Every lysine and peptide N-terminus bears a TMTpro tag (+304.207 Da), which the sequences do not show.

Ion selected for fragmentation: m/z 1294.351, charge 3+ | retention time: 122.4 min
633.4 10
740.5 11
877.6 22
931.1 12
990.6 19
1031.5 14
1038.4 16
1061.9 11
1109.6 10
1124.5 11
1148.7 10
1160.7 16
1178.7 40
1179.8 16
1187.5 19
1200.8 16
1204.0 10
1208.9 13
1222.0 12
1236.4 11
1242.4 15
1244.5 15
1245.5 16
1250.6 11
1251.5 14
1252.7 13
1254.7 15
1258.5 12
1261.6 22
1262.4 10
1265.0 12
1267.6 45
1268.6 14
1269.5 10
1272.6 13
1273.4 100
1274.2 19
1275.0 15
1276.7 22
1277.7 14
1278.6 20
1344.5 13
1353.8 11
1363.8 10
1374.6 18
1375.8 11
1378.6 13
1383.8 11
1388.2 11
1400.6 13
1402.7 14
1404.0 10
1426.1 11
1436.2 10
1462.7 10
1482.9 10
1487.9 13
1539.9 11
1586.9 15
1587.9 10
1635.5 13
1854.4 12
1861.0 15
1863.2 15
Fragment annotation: 633.4 b3; 740.5 y7; 877.6 y8; 931.1 y18(2+); 990.6 y9; 1031.5 b7; 1160.7 b8-18; 1178.7 b8; 1179.8 b8 M+1; 1374.6 b10; 1375.8 b10 M+1; 1402.7 y13; 1487.9 b11; 1586.9 b12; 1587.9 b12 M+1; 1635.5 b28(2+); 1854.4 b33(2+); 1861.0 y18
Leading candidate: QLSPTEAFPVLVGDM(+15.99)DNSGSLNAQVIHQLGPGLR (strong)
Molecular formula: C163[13C]7H275N45[15N]2O54S | Calculated mass: 3880.0114 Da | Matched intensity: 28% | Cleavages seen: 13 of 33 | Organism: Homo sapiens

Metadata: The sample material stems from Homo sapiens. Sample conditions: strain: HEK293T; material: cultured cells; extract: AHA-labelled newly synthesized proteins, streptavidin enrichment. Proteolysis was carried out with trypsin. The instrument was Orbitrap Fusion Lumos, and the fragmentation method was CID. MS2 resolution: low (0.5 m/z tolerance).